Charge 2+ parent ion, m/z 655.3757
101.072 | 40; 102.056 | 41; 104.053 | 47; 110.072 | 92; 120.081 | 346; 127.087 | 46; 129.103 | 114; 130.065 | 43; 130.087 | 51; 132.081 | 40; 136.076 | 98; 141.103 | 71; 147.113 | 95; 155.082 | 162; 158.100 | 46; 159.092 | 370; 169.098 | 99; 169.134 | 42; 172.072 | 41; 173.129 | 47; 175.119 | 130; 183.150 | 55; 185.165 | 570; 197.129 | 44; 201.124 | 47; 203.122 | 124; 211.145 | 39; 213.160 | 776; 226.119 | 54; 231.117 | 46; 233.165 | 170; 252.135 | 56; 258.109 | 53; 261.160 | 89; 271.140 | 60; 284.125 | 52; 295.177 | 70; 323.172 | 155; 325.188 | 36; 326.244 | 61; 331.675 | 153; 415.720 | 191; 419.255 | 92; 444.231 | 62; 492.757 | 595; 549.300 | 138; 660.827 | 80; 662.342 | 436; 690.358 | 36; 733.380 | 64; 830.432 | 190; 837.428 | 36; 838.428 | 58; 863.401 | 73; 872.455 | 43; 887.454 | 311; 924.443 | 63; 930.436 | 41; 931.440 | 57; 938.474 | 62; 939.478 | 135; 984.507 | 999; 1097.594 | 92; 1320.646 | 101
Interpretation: VILPGPAPWGFR
Match confidence: 0.99
Modifications: none
Precursor mass error: +2.0 ppm
Explained intensity: 70%
Bond coverage: 7 of 11
Observed mass: 1308.737 Da
Fragment assignments: 984.507 is y9; 213.160 is b2; 492.757 is y9++; 185.165 is a2; 662.342 is y5; 159.092 is imm. W; 120.081 is imm. F; 887.454 is y8; 415.720 is y7++; 830.432 is y7; 155.082 is int PG; 323.172 is int PGPA; 549.300 is y10++; 175.119 is y1; 169.098 is int PA; 1097.594 is y10; 141.103 is int PA-CO; 733.380 is y6; 444.231 is y8++; 326.244 is b3; 252.135 is int PGP; 183.150 is int LP-CO; 226.119 is int GPA; 127.087 is int PG-CO; 211.145 is int LP

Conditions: organism=Homo sapiens. Sample details: material: kidney tissue; method: LC-MS/MS, Q Exactive HF. Fragmentation = HCD.